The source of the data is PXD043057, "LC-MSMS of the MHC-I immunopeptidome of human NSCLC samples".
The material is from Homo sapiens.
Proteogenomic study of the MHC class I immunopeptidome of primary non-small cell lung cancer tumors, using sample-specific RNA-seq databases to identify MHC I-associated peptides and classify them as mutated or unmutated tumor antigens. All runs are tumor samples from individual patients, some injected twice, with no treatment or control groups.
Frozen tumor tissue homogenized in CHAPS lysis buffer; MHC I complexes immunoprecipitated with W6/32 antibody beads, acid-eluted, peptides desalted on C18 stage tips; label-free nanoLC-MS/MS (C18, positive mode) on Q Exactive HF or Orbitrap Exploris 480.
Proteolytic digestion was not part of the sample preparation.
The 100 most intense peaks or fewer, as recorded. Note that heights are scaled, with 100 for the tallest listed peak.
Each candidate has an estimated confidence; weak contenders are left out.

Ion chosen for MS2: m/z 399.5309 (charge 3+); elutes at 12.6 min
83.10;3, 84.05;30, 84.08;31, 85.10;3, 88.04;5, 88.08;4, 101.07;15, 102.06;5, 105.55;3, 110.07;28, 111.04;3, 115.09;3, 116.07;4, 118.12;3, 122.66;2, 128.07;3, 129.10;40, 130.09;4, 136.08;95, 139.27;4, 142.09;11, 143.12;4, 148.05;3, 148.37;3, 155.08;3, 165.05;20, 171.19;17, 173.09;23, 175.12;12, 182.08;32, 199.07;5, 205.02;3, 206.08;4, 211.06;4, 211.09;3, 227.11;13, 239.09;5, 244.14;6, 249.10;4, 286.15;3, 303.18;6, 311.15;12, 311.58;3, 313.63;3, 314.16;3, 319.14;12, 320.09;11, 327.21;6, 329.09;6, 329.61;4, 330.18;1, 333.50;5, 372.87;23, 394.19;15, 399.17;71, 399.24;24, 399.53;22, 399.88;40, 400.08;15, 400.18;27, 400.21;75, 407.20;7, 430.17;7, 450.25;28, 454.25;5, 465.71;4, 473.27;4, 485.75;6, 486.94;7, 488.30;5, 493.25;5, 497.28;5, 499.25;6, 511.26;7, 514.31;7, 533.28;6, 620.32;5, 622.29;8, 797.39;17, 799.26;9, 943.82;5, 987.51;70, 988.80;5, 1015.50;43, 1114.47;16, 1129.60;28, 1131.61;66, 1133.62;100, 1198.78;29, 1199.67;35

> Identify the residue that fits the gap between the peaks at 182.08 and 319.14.
Peak-to-peak difference 137.06; matches histidine (H), residue mass 137.06.

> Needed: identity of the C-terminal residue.
Tyrosine, Y.

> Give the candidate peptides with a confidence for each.
SRYSQKQHY [98%]

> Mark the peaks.
y1 (182.08) | y2 (319.14) | b2 (244.14) | b3 (407.20) | b5 (622.29) | b8 (1015.50) | y3-NH3 (430.17) | b2-NH3 (227.11) | b8-H2O^2+ (499.25) | a8 (987.51) | prec^3+ (399.53) | imm. Q-NH3 (84.05) | imm. K-NH3 (84.08) | imm. Q (101.07) | imm. H (110.07) | imm. Y (136.08)